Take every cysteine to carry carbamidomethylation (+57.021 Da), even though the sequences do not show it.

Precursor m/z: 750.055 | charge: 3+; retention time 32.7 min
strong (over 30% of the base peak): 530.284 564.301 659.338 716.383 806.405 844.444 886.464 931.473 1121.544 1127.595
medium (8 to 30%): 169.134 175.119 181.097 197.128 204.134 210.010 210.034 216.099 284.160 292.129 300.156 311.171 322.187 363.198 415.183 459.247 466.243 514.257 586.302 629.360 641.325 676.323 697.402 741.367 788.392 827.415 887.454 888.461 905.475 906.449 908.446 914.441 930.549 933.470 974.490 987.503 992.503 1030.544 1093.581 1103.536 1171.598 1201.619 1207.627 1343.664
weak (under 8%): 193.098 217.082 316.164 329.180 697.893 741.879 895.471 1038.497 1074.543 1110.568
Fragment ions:
y1 +R	175.119
y2 +F	322.187
y3 +H	459.247
y4 +A	530.284
y5 +V	629.360
y6 +S	716.383
y7 +Q	844.444
y8 +S	931.473
y8(2+)	466.243
y9 +V	1030.544
y10 +P	1127.595
y10(2+)	564.301
y12 +SE	1343.664
y16(2+)	895.471
b6	659.338
b7 +F	806.405
b8 +V	905.475
b9 +S	992.503
b10 +E	1121.544
y7-NH3	827.415
y8-NH3	914.441
y10-NH3	1110.568
b6-H2O	641.325
b7-H2O	788.392
b8-H2O	887.454
b9-H2O	974.490
b10-H2O	1103.536
internal-PV-CO	169.134
internal-PV	197.128
internal-SQ	216.099
internal-SE	217.082
internal-PVS	284.160
internal-QTV-H2O	311.171
internal-QTV	329.180
b8-H2O M+1	888.461
Ranking: {"KDSQTVFVSEPVSQSVAHFR": 0.99}
Modified residues: none
Chemical formula: C99H154N28O32
Theoretical neutral mass: 2247.1284 Da
Bonds covered: 15 of 19
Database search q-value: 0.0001
Neutral mass: 2247.143 Da

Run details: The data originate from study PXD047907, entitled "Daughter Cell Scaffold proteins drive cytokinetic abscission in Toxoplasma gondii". The biological material was derived from Toxoplasma gondii GT1. The peptides result from digestion with trypsin. MS/MS acquired on Q Exactive.